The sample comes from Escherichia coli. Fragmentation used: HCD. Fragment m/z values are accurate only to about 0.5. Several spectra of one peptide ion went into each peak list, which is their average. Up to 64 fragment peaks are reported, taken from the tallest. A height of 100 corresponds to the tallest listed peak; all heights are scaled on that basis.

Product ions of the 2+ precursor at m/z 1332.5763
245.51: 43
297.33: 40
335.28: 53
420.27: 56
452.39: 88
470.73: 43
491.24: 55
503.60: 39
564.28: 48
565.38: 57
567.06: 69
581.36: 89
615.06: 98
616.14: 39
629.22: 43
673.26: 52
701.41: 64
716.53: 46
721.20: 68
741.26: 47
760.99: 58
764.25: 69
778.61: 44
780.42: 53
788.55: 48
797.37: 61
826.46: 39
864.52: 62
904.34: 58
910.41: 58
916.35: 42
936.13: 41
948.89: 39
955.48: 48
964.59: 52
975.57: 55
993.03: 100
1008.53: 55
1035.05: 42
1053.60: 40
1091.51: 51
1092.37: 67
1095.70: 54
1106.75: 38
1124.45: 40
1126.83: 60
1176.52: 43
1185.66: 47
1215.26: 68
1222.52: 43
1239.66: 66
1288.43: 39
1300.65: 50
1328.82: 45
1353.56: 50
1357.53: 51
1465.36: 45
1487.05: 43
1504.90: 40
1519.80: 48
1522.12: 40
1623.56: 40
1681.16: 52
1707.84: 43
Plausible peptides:
1. Q(pyro)PQDIDTMFTFSM(ox)EGNNQPTAHR (prob. 80%)
2. Q(pyro)PQDIDTM(ox)FTFSMEGNNQPTAHR (prob. 5%)
Source protein: NADH-quinone oxidoreductase subunit G (nuoG, P33602)
Location: 726-748
Ion assignments (best match):
452.39  b4+
565.38  b5+
581.36  y5+
993.03  y17++
1357.53  y12+
1504.90  y13+